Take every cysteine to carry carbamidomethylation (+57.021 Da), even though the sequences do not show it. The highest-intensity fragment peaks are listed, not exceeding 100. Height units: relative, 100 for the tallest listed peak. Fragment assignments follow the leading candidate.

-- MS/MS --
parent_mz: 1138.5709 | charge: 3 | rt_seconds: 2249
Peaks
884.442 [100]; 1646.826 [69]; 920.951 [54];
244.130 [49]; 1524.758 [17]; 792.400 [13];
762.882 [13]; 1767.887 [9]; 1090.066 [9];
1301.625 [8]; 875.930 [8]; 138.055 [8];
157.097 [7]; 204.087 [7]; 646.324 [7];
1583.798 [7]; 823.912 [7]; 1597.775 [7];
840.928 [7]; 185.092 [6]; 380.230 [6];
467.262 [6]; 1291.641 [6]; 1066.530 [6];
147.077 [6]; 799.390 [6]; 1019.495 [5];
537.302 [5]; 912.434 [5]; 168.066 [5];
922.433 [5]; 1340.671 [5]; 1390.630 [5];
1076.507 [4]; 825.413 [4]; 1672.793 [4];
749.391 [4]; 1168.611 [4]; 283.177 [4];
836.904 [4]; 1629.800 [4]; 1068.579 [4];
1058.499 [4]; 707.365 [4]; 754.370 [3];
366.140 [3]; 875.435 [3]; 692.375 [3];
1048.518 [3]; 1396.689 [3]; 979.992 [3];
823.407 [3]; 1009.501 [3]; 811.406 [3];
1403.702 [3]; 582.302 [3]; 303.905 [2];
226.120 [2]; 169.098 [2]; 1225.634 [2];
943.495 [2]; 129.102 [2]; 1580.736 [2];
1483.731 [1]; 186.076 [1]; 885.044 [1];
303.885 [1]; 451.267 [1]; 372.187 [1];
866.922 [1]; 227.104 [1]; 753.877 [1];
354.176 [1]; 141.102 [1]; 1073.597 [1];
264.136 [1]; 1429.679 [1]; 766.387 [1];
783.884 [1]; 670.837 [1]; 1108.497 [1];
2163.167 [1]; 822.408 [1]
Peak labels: 147.077 y1 +Q | 244.130 y2 +P | 372.187 y3 +Q | 922.433 y9 | 1019.495 y10 +P | 1076.507 y11 +G | 1301.625 y13 +PQ | 1583.798 y16 +PGK | 792.400 y16(2+) | 840.928 y17(2+) +P | 1767.887 y18 +S | 884.442 y18(2+) | 1403.702 b14 | 1646.826 b16 +SR | 823.912 b16(2+) | 226.120 y2-18 | 227.104 y2-17 | 354.176 y3-18 | 783.884 y16-17(2+) | 875.435 y18-18(2+) | 875.930 y18-17(2+) | 1629.800 b16-17 | 157.097 int. SP-28 | 185.092 int. SP | 283.177 int. PGK | 380.230 int. PPGK
Top candidate: [Acetyl]-PQGPPPQGGSKSRSSRSPPGKPQGPPPQGGNQPQ
Confidence in the match: fairly confident
Modified residues: acetylation on the N-terminus
Elemental formula: C144H229N49O48
Calculated mass: 3412.6985 Da
Backbone bonds with an ion: 11 of 33
From protein: Basic salivary proline-rich protein 2 (PRB2, P02812)
Position in protein: 283-316
Species: Homo sapiens
Order not shown by the fragments: P1-S14, S15-R16, P19-K21, P22-Q23, P26-N31

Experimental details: This one is from Homo sapiens. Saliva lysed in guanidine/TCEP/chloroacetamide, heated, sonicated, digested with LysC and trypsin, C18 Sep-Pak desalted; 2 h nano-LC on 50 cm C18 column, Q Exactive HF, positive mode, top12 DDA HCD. Recorded for this sample: material: stimulated saliva; extract: LysC and trypsin digest; method: nano-LC C18 reversed phase, Q Exactive HF, top12 DDA HCD. Fragmentation technique: HCD.